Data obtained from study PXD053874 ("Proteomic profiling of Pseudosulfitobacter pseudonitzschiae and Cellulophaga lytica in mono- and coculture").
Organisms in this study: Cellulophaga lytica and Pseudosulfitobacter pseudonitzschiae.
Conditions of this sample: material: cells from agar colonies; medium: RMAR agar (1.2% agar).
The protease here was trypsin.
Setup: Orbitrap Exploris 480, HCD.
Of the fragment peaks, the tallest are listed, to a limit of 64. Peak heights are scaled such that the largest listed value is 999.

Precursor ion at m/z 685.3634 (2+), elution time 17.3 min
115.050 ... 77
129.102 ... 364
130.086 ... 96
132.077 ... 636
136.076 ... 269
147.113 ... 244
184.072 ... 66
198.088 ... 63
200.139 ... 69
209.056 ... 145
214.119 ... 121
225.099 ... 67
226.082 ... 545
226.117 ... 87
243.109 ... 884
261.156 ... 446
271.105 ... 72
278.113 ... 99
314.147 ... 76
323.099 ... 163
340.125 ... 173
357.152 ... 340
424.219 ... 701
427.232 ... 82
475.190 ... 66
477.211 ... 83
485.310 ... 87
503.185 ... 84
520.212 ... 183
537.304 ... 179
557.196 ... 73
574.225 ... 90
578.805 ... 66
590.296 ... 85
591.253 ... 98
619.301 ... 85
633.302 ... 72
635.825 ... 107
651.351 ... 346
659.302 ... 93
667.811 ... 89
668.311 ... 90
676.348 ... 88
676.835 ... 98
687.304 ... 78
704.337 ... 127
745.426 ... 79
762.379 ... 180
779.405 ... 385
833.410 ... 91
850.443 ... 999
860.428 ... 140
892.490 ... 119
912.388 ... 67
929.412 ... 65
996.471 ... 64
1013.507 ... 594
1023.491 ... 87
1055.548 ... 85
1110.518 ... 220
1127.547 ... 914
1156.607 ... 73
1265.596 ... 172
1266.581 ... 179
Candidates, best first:
  VNTYFKENNIK - 90%
Molecular formula: C62H96N16O19
Theoretical neutral mass: 1368.7038 Da
Precursor error: +6.2 ppm
Taxon: Cellulophaga lytica
Labelled peaks: 129.102 (y1-18), 136.076 (imm. Y), 147.113 (y1), 1110.518 (b9), 214.119 (b2), 892.490 (y7), 635.825 (y10^2+), 676.835 (p-17^2+), 130.086 (y1-17), 676.348 (p-18^2+), 1055.548 (y8), 745.426 (y6), 1156.607 (y9), 578.805 (y9^2+), 996.471 (b8)
Looks chimeric with: NQNYAQNIYNK, charge 2, m/z 685.33; its peaks: 243.109 (b2), 261.156 (y2), 357.152 (b3), 424.219 (y3), 520.212 (b4), 537.304 (y4), 591.253 (b5), 651.351 (y5), 779.405 (y6), 850.443 (y7), 1013.507 (y8), 1127.547 (y9)